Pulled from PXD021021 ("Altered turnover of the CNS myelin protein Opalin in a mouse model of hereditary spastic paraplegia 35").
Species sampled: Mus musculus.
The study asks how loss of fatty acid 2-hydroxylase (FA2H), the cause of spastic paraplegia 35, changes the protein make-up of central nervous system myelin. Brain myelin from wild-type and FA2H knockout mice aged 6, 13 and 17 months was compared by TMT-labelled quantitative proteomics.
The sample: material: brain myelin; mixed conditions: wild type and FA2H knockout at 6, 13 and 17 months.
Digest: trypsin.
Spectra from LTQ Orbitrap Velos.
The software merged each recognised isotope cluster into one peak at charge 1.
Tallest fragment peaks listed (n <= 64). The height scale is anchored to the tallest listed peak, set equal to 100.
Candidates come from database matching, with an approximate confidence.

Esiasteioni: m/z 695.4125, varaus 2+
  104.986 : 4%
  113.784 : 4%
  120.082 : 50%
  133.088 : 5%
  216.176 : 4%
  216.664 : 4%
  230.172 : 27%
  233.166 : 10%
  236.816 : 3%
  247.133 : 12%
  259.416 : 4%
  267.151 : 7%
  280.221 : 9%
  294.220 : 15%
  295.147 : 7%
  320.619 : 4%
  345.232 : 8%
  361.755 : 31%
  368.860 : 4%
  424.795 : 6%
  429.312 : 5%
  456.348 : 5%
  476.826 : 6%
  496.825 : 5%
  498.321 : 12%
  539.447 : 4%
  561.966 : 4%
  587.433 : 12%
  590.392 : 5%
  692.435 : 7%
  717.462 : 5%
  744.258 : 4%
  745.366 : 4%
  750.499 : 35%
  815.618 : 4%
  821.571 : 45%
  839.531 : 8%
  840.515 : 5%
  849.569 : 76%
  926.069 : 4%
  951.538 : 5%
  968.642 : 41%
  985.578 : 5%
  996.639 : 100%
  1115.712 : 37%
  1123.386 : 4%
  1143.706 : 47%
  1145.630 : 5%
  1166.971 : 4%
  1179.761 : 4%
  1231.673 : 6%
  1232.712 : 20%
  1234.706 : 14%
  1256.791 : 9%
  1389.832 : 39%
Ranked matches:
1. [TMT6plex]-K[TMT6plex]YVFFLD (fairly high, 95%)
Elemental formula: C64[13C]8H106N10[15N]2O15; Monoisotopic mass: 1388.8110 Da; Error: -0.4 ppm; Explained intensity: 67%; Protein: Choline transporter-like protein 1 (Slc44a1, Q6X893); Position in protein: 89-95; Peptide ends: one end was not made by the enzyme
Identified fragments: 247.133 y2, 587.433 b1, 750.499 b2, 849.569 b3, 996.639 b4, 1143.706 b5, 1256.791 b6, 821.571 a3, 968.642 a4, 1115.712 a5, 1389.832 precursor, 267.151 internal FF-CO, 295.147 internal FF, 120.082 Imm-F, 230.172 whole tag